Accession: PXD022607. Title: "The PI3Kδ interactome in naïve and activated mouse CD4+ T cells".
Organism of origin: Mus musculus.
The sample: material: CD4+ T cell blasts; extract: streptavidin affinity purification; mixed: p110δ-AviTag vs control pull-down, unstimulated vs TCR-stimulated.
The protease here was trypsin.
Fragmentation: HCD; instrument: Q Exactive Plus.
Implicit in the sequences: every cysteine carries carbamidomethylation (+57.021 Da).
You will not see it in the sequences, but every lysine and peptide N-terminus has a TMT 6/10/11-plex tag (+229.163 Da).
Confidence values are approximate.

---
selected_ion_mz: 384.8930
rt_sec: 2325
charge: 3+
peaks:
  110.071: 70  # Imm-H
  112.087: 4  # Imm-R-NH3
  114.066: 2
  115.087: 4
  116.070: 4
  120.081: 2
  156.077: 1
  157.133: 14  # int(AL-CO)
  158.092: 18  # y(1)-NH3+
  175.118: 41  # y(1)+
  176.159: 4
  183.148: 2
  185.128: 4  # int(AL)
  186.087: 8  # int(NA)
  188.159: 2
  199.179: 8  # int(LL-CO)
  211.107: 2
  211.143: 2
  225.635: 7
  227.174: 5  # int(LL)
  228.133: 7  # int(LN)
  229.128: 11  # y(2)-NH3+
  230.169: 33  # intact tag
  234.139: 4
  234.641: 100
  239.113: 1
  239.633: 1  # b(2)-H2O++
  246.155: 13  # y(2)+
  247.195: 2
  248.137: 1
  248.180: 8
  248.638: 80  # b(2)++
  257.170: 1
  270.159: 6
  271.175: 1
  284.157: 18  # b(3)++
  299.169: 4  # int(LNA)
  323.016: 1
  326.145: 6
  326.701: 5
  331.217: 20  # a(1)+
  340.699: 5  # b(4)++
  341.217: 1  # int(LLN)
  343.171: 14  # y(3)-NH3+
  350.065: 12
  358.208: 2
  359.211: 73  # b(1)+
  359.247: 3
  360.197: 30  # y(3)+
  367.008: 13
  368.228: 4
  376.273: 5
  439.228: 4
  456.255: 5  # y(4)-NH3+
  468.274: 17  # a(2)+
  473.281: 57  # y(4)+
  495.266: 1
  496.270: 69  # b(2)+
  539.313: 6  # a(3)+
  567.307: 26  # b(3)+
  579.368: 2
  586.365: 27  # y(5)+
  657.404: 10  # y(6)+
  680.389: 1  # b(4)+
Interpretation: EHALLNAR, 0.99
Chemical formula: C47[13C]4H86N15[15N]O14
Precursor error: -3.7 ppm
Intensity explained: 77%
Cleavages seen: 7 of 7
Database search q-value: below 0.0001
Organism: Mus musculus